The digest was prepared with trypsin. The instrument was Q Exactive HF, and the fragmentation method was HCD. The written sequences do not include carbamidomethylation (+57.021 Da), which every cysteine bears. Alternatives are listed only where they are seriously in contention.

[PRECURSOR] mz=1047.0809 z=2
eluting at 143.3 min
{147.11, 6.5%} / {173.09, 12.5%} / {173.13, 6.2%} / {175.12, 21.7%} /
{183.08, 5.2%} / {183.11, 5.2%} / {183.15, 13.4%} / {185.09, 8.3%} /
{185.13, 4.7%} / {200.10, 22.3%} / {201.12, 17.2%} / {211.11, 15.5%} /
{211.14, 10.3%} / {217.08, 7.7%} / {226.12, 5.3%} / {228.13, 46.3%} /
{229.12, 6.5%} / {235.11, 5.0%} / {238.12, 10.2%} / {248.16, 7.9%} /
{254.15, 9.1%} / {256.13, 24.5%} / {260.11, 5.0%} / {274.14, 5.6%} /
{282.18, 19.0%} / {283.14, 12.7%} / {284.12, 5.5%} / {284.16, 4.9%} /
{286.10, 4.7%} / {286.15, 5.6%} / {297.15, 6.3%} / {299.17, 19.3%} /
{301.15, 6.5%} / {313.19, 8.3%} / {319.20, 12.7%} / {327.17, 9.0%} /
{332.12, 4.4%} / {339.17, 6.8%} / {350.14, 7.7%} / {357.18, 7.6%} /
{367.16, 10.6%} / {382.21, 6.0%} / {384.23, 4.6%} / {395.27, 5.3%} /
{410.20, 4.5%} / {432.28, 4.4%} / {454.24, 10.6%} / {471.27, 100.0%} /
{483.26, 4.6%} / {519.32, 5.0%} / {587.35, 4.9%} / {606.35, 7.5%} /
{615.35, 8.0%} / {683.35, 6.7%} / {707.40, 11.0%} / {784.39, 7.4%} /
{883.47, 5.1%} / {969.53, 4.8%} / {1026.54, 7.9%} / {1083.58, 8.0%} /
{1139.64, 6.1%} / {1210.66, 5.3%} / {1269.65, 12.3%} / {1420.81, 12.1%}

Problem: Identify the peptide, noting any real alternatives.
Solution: VQATTATPIALGYVTSSIATK (very strong)

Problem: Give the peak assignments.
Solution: y1 (147.11) | b2-NH3 (211.11) | b2 (228.13) | y2 (248.16) | internal ATT-H2O (256.13) | internal ATT (274.14) | internal PIA (282.18) | internal QAT-H2O (283.14) | b3 (299.17) | internal QAT (301.15) | y3 (319.20) | b4-H2O (382.21) | internal PIAL (395.27) | y4 (432.28) | b5-H2O (483.26) | y5 (519.32) | y6 (606.35) | internal PIALGY (615.35) | y7 (707.40) | y9 (969.53) | y10 (1026.54) | y11 (1139.64) | y12 (1210.66) | y14 (1420.81)

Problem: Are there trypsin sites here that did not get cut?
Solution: No.

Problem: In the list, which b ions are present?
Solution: b2 and b3.

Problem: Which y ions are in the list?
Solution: y1, y2, y3, y4, y5, y6, y7, y9, y10, y11, y12 and y14.

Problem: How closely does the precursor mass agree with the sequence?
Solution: From the calculated m/z, 1047.0781, an error of +2.7 ppm follows.